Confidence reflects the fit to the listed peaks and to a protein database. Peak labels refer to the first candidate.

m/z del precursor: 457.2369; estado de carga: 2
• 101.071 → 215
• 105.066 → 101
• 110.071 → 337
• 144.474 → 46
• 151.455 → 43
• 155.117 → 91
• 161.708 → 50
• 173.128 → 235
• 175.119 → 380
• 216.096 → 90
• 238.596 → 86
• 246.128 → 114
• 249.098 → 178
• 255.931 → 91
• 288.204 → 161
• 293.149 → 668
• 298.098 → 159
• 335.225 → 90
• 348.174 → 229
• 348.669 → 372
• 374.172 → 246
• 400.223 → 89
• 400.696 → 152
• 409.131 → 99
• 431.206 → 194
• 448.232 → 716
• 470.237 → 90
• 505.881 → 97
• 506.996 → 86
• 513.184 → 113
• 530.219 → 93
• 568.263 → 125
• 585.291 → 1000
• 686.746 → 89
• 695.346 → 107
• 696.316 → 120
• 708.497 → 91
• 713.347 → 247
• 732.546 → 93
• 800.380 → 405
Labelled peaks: {"175.119": "y1+", "288.204": "y2+", "448.232": "y3+", "585.291": "y4+", "293.149": "y4++", "713.347": "y5+", "800.380": "y6+", "400.696": "y6++", "431.206": "y3-NH3+", "568.263": "y4-NH3+", "696.316": "y5-NH3+", "348.669": "y5-NH3++", "173.128": "a2+", "216.096": "int(SQ)", "298.098": "int(HC(cam))", "513.184": "int(SQHC(cam))", "101.071": "immonium Q", "110.071": "immonium H"}
Putative IDs: {"LSQHC(cam)IR": 0.99}
Chemical formula: C37H64N14O11S | Calculated monoisotopic mass: 912.4600 Da | Mass error: -0.8 ppm | Backbone bonds with an ion: 6 of 6

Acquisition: Fragmentation used: HCD. No biological sample was used; the peptides were synthesised.